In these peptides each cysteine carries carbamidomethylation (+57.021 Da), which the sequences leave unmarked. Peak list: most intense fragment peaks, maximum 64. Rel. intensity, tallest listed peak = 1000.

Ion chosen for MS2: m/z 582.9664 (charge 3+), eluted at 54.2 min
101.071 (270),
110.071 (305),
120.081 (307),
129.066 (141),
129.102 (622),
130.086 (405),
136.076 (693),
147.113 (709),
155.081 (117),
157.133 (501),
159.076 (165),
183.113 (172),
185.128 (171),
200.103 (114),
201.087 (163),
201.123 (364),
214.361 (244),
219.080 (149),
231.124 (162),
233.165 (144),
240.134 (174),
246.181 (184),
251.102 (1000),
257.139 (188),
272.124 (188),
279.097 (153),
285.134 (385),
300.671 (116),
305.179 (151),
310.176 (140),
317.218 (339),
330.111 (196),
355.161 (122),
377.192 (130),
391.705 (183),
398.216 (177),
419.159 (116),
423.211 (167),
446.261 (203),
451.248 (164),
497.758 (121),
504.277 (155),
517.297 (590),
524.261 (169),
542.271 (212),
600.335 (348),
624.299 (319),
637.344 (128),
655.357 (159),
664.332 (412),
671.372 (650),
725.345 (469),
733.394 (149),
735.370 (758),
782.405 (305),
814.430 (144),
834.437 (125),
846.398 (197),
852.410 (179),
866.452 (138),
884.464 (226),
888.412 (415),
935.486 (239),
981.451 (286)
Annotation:
147.113 → y1+ +K
246.181 → y2+ +V
317.218 → y3+ +A
446.261 → y4+ +E
517.297 → y5+ +A
664.332 → y6+ +M[Oxidation]
735.370 → y7+ +A
542.271 → b4+
655.357 → b5+ +I
884.464 → b8+ +TGA
129.102 → y1-H2O+
130.086 → y1-NH3+
600.335 → y6-CH4SO+
671.372 → y7-CH4SO+
846.398 → y8-NH3+
423.211 → y8-H2O++
240.134 → b2-H2O+
377.192 → b3-H2O+
524.261 → b4-H2O+
637.344 → b5-H2O+
866.452 → b8-H2O+
497.758 → b9-H2O++
272.124 → internal-AEA
398.216 → internal-HFI
419.159 → internal-AM[Oxidation]AE
101.071 → immonium Q
110.071 → immonium H
120.081 → immonium F
ID: EKHFITGAQAM[Oxidation]AEAVK
Certainty: 0.99
PTMs: oxidation on M11
Formula: C76H123N21O24S
Monoisotopic mass: 1745.8771 Da
Bonds covered: 10 of 15
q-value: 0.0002

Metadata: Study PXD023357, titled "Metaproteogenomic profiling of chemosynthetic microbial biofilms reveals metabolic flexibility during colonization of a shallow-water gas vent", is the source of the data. Sample conditions: organism: microbial mat metagenome (Epsilon- and Gammaproteobacteria); material: filamentous microbial biofilm; setting: shallow-water marine gas vent, about 3 m depth; extract: total protein, Laemmli buffer and urea, in-gel trypsin digest; method: label-free nanoLC-MS/MS, C18, Q Exactive HF, data-dependent acquisition. Protein digestion was performed with trypsin.